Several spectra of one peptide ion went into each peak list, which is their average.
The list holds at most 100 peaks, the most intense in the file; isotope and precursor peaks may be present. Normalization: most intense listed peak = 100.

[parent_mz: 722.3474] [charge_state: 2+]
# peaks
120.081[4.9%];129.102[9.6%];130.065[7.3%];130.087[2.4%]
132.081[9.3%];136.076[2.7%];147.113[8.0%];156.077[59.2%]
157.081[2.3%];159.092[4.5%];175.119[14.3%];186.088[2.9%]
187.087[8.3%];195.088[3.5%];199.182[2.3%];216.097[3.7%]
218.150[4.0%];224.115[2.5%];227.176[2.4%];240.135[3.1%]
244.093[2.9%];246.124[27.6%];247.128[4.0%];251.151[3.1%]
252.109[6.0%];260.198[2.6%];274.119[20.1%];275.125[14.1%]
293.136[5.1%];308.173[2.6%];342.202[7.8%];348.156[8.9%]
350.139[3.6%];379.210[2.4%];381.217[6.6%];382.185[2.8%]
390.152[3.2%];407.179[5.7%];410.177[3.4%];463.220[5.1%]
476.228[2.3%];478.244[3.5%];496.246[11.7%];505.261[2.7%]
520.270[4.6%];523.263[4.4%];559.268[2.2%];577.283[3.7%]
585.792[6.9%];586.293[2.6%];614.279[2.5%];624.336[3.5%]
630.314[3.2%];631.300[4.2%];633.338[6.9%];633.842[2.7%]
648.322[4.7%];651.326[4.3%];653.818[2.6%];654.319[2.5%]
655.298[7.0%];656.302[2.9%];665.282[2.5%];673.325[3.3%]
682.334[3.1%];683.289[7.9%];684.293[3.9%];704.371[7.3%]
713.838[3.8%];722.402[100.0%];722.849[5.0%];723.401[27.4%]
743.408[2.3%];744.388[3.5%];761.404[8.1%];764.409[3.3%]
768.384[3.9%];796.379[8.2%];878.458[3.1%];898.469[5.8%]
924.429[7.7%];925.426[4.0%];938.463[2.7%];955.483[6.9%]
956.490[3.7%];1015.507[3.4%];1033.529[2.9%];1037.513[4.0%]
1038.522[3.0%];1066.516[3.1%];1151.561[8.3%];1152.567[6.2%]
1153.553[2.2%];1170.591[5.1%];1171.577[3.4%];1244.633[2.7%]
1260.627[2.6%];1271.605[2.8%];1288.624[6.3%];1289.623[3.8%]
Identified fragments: [(156.077, "y1"), (293.136, "y2"), (407.179, "y3"), (520.270, "y4"), (648.322, "y5"), (761.404, "y6"), (898.469, "y7"), (955.483, "y8"), (478.244, "y8²⁺"), (1170.591, "y10"), (585.792, "y10²⁺"), (274.119, "b2"), (683.289, "b6"), (796.379, "b7"), (924.429, "b8"), (1037.513, "b9"), (1151.561, "b10"), (1288.624, "b11"), (275.125, "y2-H2O"), (390.152, "y3-NH3"), (631.300, "y5-NH3"), (744.388, "y6-NH3"), (938.463, "y8-NH3"), (1066.516, "y9-NH3"), (1153.553, "y10-NH3"), (577.283, "y10-NH3²⁺"), (665.282, "b6-H2O"), (1271.605, "b11-NH3"), (246.124, "a2"), (655.298, "a6"), (768.384, "a7"), (1260.627, "a11"), (713.838, "p-NH3²⁺"), (186.088, "internal QG"), (195.088, "internal GH"), (216.097, "internal SQ"), (224.115, "internal NH-CO"), (251.151, "internal HL"), (252.109, "internal NH"), (308.173, "internal GHL"), (379.210, "internal HLQ"), (410.177, "internal SQGH"), (159.092, "immonium W"), (157.081, "y1 isotope"), (247.128, "a2 isotope"), (586.293, "y10²⁺ isotope"), (656.302, "a6 isotope"), (684.293, "b6 isotope"), (925.426, "b8 isotope"), (956.490, "y8 isotope"), (1038.522, "b9 isotope"), (1152.567, "b10 isotope"), (1171.577, "y10 isotope"), (1289.623, "b11 isotope")]
Candidates:
* SWSQGHLQINHH, secure
Modifications: none
Elemental formula: C63H90N22O18
Monoisotopic mass: 1442.6803 Da

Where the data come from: In terms of species, the sample is from Escherichia coli. Fragmentation by HCD.